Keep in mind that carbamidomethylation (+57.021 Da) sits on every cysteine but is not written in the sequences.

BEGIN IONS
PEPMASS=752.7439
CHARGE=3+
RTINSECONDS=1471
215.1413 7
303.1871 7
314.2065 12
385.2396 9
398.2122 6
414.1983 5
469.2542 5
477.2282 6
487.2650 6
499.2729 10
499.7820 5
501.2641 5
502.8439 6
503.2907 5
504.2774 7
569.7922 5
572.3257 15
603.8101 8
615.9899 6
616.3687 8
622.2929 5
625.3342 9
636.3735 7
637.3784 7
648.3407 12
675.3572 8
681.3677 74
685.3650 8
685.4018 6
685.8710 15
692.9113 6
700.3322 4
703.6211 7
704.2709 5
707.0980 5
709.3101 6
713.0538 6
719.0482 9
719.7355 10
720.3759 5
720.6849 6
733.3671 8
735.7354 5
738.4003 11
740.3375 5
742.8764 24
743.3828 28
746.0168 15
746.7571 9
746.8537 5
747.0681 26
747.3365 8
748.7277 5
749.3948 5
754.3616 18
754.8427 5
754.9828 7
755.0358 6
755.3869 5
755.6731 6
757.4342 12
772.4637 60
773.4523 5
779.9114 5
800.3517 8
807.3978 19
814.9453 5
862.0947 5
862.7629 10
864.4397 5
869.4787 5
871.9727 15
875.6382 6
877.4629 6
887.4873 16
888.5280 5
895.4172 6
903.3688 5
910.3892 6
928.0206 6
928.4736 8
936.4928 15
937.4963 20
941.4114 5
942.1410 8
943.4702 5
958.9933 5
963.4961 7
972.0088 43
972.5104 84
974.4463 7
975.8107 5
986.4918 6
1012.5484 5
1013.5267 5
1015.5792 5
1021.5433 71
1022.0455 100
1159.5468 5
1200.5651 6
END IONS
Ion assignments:
y4: 503.2907
y5: 616.3687
y7: 772.4637
y8: 887.4873
y10 2+: 572.3257
y11 2+: 636.3735
y12 2+: 692.9113
y13 2+: 757.4342
y14 2+: 814.9453
y15 2+: 871.9727
y16 2+: 936.4928
y17 2+: 972.0088
y17 3+: 648.3407
y18 2+: 1021.5433
y18 3+: 681.3677
b2: 215.1413
b3: 314.2065
b4: 385.2396
b12 2+: 685.3650
b13 2+: 742.8764
b16 2+: 877.4629
y8-H2O: 869.4787
y9-H2O 2+: 499.2729
y17-NH3 2+: 963.4961
y18-H2O 2+: 1012.5484
prec-NH3 3+: 747.0681
VAEN internal: 414.1983
b13 2+ 13C: 743.3828
y17 2+ 13C: 972.5104
y18 2+ 13C: 1022.0455
Suggested sequence: TLVAENDELKKQN[+0.9840]GVLTVQR (99%)
Mods: deamidation on N13
Formula: C96H166N28O34
Theoretical neutral mass: 2255.2121 Da
Error: -1.0 ppm
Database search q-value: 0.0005
Observed mass: 2255.210 Da
Order taken from the database: T1-L2, K11-Q12, G14-V15, T17-R20

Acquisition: The sample was obtained from Flavobacterium sp. F52. Experimental condition: strain: DSM2064 (UW101); material: whole cells; medium: minimal A medium with xyloglucan. The sample was digested using trypsin. Spectra were acquired on Orbitrap Fusion.